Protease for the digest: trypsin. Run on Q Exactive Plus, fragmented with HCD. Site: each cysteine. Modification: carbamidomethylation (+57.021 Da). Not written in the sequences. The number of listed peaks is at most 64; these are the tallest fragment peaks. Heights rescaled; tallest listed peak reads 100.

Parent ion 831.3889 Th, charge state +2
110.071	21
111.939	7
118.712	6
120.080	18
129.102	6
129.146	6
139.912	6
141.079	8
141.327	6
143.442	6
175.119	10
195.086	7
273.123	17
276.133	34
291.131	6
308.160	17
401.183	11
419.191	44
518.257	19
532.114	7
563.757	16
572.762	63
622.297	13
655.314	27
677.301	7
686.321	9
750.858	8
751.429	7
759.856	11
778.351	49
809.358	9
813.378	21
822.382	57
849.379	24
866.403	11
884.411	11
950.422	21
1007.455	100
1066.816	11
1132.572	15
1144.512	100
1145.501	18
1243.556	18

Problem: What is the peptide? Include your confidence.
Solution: (ac)-TFQVHGTAPSTCTGR, firm, 99%

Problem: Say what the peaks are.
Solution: y1 (175.119), y7 (778.351), y8 (849.379), y9 (950.422), y10 (1007.455), y11 (1144.512), y11++ (572.762), y12 (1243.556), y12++ (622.297), y13++ (686.321), y14++ (759.856), b2 (291.131), b3 (419.191), b4 (518.257), b5 (655.314), b7 (813.378), b8 (884.411), y11-H2O++ (563.757), y14-H2O++ (750.858), b2-H2O (273.123), b3-H2O (401.183), b8-H2O (866.403), parent-H2O++ (822.382), internal HG (195.086), internal FQ (276.133), Imm-H (110.071), Imm-F (120.080)